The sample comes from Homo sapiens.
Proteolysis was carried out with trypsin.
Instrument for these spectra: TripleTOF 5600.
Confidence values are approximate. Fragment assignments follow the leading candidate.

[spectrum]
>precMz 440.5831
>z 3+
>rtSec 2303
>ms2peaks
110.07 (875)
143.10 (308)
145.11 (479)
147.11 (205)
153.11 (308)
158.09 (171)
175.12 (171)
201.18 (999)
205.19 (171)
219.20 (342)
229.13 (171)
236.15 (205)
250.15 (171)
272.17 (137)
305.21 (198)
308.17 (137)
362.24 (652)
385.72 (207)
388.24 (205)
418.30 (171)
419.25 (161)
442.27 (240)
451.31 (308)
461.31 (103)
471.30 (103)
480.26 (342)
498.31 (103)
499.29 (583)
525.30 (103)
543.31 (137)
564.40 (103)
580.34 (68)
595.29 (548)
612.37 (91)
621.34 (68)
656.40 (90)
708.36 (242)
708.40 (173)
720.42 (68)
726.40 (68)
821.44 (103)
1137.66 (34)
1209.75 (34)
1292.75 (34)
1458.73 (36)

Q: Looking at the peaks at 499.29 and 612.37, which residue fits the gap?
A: That is a gap of 113.08, so it matches leucine or isoleucine (L/I) (residue mass 113.08).

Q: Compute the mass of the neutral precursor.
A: 1318.727 Da, obtained as 3 × (m/z − 1.00728).

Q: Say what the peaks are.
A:
y1 175.12
y4 480.26
y5 595.29
y6 708.36
y7 821.44
b1 362.24
b2 499.29
b2++ 250.15
b3 612.37
y2-NH3 229.13
a2 471.30
imm. H 110.07

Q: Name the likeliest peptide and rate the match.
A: [iTRAQ8plex]-GHLLDSFAR - 0.99

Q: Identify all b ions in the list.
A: b1, b2 and b3.

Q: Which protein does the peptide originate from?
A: Xaa-Pro aminopeptidase 1 (XPNPEP1, Q9NQW7), residues 465 to 473.

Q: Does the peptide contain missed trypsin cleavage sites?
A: None present.